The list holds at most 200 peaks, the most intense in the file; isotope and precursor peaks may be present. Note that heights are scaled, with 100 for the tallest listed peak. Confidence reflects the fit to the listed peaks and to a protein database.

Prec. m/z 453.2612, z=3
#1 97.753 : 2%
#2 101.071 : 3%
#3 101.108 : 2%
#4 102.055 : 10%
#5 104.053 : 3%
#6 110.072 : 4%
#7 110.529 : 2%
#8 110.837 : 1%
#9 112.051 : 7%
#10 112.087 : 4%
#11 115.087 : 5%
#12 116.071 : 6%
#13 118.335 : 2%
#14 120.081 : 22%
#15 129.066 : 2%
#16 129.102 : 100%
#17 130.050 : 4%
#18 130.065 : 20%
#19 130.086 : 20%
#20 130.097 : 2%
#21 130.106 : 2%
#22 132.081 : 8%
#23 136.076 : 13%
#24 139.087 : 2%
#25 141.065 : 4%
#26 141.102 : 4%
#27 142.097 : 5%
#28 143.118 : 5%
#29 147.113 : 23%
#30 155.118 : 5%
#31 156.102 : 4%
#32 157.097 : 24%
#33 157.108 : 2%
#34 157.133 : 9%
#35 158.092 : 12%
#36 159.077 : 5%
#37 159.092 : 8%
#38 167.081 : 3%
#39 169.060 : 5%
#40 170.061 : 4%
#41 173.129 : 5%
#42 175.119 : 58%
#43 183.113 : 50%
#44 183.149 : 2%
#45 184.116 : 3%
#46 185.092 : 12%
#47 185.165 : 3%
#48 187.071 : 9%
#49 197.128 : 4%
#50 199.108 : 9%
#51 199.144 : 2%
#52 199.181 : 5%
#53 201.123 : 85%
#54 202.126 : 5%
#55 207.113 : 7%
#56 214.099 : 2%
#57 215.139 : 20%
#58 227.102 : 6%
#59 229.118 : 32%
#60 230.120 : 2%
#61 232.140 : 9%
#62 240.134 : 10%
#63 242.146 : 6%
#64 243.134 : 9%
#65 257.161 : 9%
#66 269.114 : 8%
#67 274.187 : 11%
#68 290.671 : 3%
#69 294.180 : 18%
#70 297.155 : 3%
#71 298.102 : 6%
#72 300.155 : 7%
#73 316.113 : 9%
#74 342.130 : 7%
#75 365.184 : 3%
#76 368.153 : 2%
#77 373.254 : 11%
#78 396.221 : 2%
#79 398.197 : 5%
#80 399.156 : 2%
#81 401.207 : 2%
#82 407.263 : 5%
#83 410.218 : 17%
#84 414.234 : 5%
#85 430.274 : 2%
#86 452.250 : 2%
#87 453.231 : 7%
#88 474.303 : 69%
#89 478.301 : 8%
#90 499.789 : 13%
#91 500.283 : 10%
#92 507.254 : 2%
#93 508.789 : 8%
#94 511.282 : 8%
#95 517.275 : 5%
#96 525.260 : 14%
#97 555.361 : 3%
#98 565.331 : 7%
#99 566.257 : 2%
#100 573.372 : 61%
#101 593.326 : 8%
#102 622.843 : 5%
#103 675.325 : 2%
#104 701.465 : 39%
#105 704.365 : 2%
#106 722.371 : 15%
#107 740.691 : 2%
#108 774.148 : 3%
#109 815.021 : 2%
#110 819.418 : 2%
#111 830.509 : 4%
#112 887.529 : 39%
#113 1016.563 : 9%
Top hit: LDIEGEKVTVVR
Certainty: 99%
PTMs: none
Mass error: +0.4 ppm
Matched intensity: 48%
Cleavages seen: 11 of 11
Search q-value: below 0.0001
Protein match: Electron transfer flavoprotein subunit beta (BG04_1722, A0A0B6AL16)
Position in protein: 146-157
Protein's organism: Priestia megaterium
Residues whose order the peaks leave open: none
Matched peaks: 101.108 -> imm K, 102.055 -> imm E, 112.087 -> imm R-NH3, 157.108 -> y1-H2O, 158.092 -> y1-NH3, 159.077 -> int. EG-CO, 169.060 -> int. EG-H2O, 175.119 -> y1, 187.071 -> int. EG, 199.144 -> int. VV, 201.123 -> a2, 202.126 -> a2 isotope, 215.139 -> int. IE-CO, 229.118 -> b2, 230.120 -> b2 isotope, 243.134 -> int. IE, 257.161 -> y2-NH3, 274.187 -> y2, 298.102 -> int. EGE-H2O, 300.155 -> int. IEG, 316.113 -> int. EGE, 373.254 -> y3, 414.234 -> int. GEKV, 474.303 -> y4, 499.789 -> y9-H2O++, 508.789 -> y9++, 555.361 -> y5-H2O, 565.331 -> y10++, 573.372 -> y5, 622.843 -> y11++, 701.465 -> y6, 830.509 -> y7, 887.529 -> y8, 1016.563 -> y9
Further peaks fit a co-eluting peptide: SPEDALFK (2+, m/z 453.73): 147.113 -> y1, 185.092 -> b2, 294.180 -> y2, 407.263 -> y3, 478.301 -> y4, 593.326 -> y5, 722.371 -> y6, 819.418 -> y7

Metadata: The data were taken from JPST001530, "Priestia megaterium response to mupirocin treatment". Organism of origin: Priestia megaterium NBRC 15308 = ATCC 14581. Experimental condition: strain: NBRC 15308 (ATCC 14581). Proteolytic enzyme: trypsin. Analysis was carried out on Q Exactive.